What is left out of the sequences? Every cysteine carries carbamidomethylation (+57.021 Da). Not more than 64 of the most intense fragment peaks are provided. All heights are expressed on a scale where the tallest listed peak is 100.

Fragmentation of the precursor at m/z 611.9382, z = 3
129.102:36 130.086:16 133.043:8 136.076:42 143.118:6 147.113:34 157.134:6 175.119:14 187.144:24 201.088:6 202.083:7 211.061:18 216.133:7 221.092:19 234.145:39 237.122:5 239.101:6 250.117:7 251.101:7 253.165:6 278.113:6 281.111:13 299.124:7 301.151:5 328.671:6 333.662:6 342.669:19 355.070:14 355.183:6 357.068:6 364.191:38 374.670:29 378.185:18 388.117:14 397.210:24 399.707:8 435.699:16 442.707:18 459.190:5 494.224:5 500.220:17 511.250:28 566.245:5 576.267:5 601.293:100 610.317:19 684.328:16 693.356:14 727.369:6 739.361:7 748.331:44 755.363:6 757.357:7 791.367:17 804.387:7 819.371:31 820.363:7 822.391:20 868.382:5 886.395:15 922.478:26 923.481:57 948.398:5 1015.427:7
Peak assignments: [(129.102, "y1-H2O"), (130.086, "y1-NH3"), (136.076, "imm. Y"), (147.113, "y1"), (201.088, "AE internal"), (216.133, "y2-H2O"), (234.145, "y2"), (250.117, "NY-CO internal"), (251.101, "YS internal"), (253.165, "b2-NH3"), (278.113, "NY internal"), (301.151, "b5²⁺"), (374.670, "b6²⁺"), (397.210, "y3"), (494.224, "y4-NH3"), (511.250, "y4"), (601.293, "b5"), (610.317, "y5"), (684.328, "b6-CH4SO"), (693.356, "y6-CH4SO"), (748.331, "b6"), (755.363, "b7-CH4SO"), (757.357, "y6"), (791.367, "a7"), (819.371, "b7"), (868.382, "y7-H2O"), (886.395, "y7"), (948.398, "b8"), (1015.427, "y8")]
Candidate sequences:
  IRDTDM[Oxidation]AEEM[Oxidation]VNYSK [confident, 99%]
Modified residues: oxidation on M6 and oxidation on M10
Chemical formula: C74H120N20O30S2
Calculated mass: 1832.7921 Da
Precursor mass error: +0.4 ppm
Matched intensity: 56%
Cleavages seen: 10 of 14
Order not shown by the fragments: I1-D5

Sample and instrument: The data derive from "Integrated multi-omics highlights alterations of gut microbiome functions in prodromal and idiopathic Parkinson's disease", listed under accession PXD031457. Sample conditions: organism: human gut metagenome; material: feces; clinical group: idiopathic REM sleep behaviour disorder. Digestion was done with trypsin. Data acquired on Q Exactive HF.